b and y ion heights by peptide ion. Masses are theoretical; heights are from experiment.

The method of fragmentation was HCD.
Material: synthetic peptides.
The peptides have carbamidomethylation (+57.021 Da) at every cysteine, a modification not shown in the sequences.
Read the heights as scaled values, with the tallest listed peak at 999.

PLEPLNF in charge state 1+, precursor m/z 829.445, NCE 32
166.0863	90	y1+
211.1441	789	b2+
280.1292	569	y2+
340.1867	659	b3+
393.2133	80	y3+
437.2395	90	b4+
490.2660	999	y4+
550.3235	100	b5+
619.3086	110	y5+
664.3665	90	b6+

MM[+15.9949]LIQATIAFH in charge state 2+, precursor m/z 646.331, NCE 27
156.0768	310	y1+
279.0832	899	b2+
303.1452	140	y2+
374.1823	190	y3+
392.1672	739	b3+
487.2664	100	y4+
505.2513	300	b4+
580.8102	90	y10++
588.3140	260	y5+
633.3099	70	b5+
659.3511	360	y6+
787.4097	789	y7+
900.4938	559	y8+
1013.5778	999	y9+

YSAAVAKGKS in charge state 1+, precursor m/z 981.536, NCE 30
291.1663	130	y3+
322.1397	350	b3+
393.1768	999	b4+
419.2613	949	y4+
490.2984	859	y5+
492.2453	689	b5+
563.2824	430	b6+
589.3668	300	y6+
660.4039	120	y7+
691.3774	190	b7+
731.4410	130	y8+
748.3988	619	b8+
876.4938	789	b9+